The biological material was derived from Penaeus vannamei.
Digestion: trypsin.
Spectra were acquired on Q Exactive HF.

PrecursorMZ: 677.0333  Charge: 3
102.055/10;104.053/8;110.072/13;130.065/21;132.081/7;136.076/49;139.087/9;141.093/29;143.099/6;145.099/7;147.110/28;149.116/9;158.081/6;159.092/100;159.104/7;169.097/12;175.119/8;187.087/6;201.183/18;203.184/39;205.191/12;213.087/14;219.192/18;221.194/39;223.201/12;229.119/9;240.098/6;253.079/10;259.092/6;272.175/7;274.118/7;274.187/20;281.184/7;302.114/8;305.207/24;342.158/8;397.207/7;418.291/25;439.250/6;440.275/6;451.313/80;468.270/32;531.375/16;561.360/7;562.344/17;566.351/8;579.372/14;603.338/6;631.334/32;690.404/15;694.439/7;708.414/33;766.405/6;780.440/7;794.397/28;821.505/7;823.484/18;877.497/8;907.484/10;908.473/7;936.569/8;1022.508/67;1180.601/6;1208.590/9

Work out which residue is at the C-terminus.
K, that is, lysine.

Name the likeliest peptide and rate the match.
(itraq8)-YYYLDWIEQK(itraq8), 99%

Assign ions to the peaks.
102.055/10 E immonium;104.053/8 ?;110.072/13 ?;130.065/21 ?;132.081/7 ?;136.076/49 Y immonium;139.087/9 ?;141.093/29 ?;143.099/6 ?;145.099/7 ?;147.110/28 ?;149.116/9 ?;158.081/6 ?;159.092/100 W immonium;159.104/7 ?;169.097/12 ?;175.119/8 ?;187.087/6 ?;201.183/18 ?;203.184/39 ?;205.191/12 ?;213.087/14 ?;219.192/18 ?;221.194/39 ?;223.201/12 ?;229.119/9 internal LD;240.098/6 ?;253.079/10 ?;259.092/6 ?;272.175/7 ?;274.118/7 internal DW-CO;274.187/20 ?;281.184/7 ?;302.114/8 internal DW;305.207/24 ?;342.158/8 ?;397.207/7 ?;418.291/25 ?;439.250/6 ?;440.275/6 a1;451.313/80 y1;468.270/32 b1;531.375/16 ?;561.360/7 y2-H2O;562.344/17 y2-NH3;566.351/8 ?;579.372/14 y2;603.338/6 a2;631.334/32 b2;690.404/15 y3-H2O;694.439/7 ?;708.414/33 y3;766.405/6 a3;780.440/7 ?;794.397/28 b3;821.505/7 y4;823.484/18 ?;877.497/8 ?;907.484/10 b4;908.473/7 ?;936.569/8 ?;1022.508/67 b5;1180.601/6 ?;1208.590/9 b6

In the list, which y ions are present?
y1, y2, y3 and y4.

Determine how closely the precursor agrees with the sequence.
theoretical_mz=677.0345; error=-1.8 ppm.

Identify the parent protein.
Chymotrypsin BII (P36178), residues 257 to 266; number of other genes with the same peptide: 1.

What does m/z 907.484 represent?
mz=907.484; ion=b4; description=the first 4 residues (YYYL), charge 1+